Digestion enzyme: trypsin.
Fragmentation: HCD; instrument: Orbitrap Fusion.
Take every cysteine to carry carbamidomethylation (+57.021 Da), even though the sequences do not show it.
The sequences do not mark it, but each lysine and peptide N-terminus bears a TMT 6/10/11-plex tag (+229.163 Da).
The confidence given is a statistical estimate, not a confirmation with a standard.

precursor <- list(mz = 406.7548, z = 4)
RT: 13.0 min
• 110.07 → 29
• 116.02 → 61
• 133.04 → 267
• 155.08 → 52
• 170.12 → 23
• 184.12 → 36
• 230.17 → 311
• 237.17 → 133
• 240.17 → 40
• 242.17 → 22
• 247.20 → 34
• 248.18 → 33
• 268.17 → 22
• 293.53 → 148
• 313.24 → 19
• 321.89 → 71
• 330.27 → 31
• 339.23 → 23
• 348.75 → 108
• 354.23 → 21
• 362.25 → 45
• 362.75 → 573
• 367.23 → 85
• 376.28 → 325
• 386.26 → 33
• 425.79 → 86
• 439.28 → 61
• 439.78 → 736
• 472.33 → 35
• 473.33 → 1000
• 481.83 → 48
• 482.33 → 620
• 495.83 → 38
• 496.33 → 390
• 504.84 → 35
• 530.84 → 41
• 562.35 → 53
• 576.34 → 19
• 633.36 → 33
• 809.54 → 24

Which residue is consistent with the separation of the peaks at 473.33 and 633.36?
The peaks are 160.03 apart, matching cysteine (C) with carbamidomethylation with residue mass 160.03.

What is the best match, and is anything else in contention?
HKPGLCPK
Confidence: secure

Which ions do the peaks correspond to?
110.07	imm. H
133.04	imm. C(cam)
155.08	internal PG
184.12	b1++
230.17	whole tag
237.17	y2++
242.17	b2+++
268.17	internal PGL
293.53	b4+++
339.23	a1+
362.75	b2++
367.23	b1+
376.28	y1+
439.78	b4++
473.33	y2+
496.33	b5++
576.34	b6++
633.36	y3+